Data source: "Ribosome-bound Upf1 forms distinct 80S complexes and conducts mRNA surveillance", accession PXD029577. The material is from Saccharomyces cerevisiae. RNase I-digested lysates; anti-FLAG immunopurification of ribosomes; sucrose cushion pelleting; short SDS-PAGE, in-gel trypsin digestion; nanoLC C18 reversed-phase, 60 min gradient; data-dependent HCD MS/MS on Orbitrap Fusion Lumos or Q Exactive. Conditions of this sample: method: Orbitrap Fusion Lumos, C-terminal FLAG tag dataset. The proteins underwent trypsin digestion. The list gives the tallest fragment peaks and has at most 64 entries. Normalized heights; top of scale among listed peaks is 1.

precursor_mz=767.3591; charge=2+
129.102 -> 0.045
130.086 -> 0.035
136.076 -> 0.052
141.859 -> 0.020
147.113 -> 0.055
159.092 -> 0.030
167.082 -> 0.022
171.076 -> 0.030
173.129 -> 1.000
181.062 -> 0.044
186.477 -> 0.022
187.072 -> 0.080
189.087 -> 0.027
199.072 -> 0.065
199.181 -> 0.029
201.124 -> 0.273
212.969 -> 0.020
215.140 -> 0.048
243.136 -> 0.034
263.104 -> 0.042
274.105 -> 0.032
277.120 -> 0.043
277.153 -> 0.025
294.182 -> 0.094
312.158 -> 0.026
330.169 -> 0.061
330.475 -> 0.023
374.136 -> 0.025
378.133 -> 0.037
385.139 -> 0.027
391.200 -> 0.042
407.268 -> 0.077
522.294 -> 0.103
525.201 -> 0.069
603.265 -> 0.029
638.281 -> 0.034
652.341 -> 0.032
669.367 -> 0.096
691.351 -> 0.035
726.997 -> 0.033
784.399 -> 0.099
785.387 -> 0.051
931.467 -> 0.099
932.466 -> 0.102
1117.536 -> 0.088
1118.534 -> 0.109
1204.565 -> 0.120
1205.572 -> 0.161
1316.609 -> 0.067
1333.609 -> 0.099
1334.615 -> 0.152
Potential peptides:
  SIESGEFDFDLFK (firm, 99%)
Theoretical neutral mass: 1532.7035 Da; Precursor error: +0.1 ppm; Share of listed intensity explained: 83%; Backbone bonds with an ion: 10 of 12; Taxon: Saccharomyces cerevisiae; Order not shown by the fragments: S1-I2, G5-E6
Ion assignments: 147.113 y1; 294.182 y2; 407.268 y3; 522.294 y4; 669.367 y5; 784.399 y6; 931.467 y7; 1117.536 y9; 1204.565 y10; 1333.609 y11; 201.124 b2; 330.169 b3; 603.265 b6; 129.102 y1-H2O; 130.086 y1-NH3; 277.153 y2-NH3; 652.341 y5-NH3; 312.158 b3-H2O; 173.129 a2; 187.072 int. GE; 215.140 int. IE-CO; 243.136 int. IE; 263.104 int. FD; 274.105 int. ESG; 277.120 int. EF; 378.133 int. DFD; 525.201 int. FDFD; 932.466 y7 M+1; 1118.534 y9 M+1; 1205.572 y10 M+1; 1334.615 y11 M+1